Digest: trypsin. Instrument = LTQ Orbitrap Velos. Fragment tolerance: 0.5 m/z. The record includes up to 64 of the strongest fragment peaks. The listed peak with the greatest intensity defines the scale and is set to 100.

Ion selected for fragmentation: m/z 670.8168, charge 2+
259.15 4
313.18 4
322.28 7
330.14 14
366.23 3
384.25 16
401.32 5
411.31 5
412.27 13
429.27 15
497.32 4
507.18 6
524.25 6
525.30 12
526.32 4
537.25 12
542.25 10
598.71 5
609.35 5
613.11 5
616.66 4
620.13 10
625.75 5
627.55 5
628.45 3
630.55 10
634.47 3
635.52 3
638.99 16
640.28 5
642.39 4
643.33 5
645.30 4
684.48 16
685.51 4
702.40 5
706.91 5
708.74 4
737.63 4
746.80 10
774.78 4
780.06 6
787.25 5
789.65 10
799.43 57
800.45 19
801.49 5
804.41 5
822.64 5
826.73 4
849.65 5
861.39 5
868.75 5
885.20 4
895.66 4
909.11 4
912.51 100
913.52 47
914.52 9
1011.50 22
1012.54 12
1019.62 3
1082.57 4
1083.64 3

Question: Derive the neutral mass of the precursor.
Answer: 1339.619 Da, calculated as (m/z − 1.00728) × 2.

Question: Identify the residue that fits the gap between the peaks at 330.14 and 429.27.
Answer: The residue mass of valine (V) is 99.07, which matches the gap of 99.13.

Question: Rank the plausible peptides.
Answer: SGNAVLDM[+15.9949]SQFR, very high

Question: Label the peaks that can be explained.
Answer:
mz,ion
912.51,y7
799.43,y6
913.52,y7 iso1
1011.50,y8
800.45,y6 iso1
684.48,y5
429.27,b5
330.14,b4
412.27,b5-NH3
537.25,y4
525.30,b6-NH3
1012.54,y8 iso1
542.25,b6
322.28,y2
524.25,b6-H2O
411.31,b5-H2O
401.32,a5
804.41,b8
640.28,b7-NH3
526.32,b6-NH3 iso1
1082.57,y9
313.18,b4-NH3
685.51,y5 iso1
259.15,b3
1019.62,b10
1083.64,y9 iso1

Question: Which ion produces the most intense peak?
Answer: m/z 912.51 is due to y7, that is, the last 7 residues (LDMSQFR), charge 1+.